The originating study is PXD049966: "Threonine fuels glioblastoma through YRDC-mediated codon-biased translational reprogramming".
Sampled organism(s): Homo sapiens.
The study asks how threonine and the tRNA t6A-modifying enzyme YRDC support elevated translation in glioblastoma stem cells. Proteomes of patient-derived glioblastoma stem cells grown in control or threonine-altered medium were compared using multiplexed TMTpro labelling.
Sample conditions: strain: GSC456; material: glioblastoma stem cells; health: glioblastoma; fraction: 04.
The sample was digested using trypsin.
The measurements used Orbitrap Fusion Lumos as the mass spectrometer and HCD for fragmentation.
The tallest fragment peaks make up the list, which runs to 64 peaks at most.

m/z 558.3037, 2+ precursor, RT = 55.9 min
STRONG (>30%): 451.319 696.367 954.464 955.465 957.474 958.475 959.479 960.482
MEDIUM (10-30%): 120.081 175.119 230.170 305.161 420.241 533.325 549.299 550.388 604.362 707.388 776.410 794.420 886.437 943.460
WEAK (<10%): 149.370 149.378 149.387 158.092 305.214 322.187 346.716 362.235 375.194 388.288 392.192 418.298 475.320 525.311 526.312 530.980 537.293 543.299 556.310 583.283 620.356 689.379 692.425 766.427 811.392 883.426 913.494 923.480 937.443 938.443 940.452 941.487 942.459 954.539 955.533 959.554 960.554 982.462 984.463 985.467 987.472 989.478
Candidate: [TMTpro]-DLSSSFR
Conf.: 99%
PTMs: a TMTpro tag on the N-terminus
Elemental formula: C42[13C]7H79N11[15N]2O16
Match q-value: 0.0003
Protein: MICAL-like protein 1 (MICALL1, Q8N3F8)
Position in protein: 26-32
Measured neutral mass: 1114.593 Da
Residues the ladder does not order: none
Labelled peaks: imm. F = 120.08 | y1-17 = 158.09 | y1 = 175.12 | y2-17 = 305.16 | intact tag = 305.21 | y2 = 322.19 | y3-17 = 392.19 | b1 = 420.24 | b2 = 533.33 | prec-18(2+) = 549.30 | y5 = 583.28 | b3 = 620.36 | b4-18 = 689.38 | y6 = 696.37 | b4 = 707.39 | a5 = 766.43 | b5-18 = 776.41 | b5 = 794.42 | a6 = 913.49 | b6-18 = 923.48 | b6 = 941.49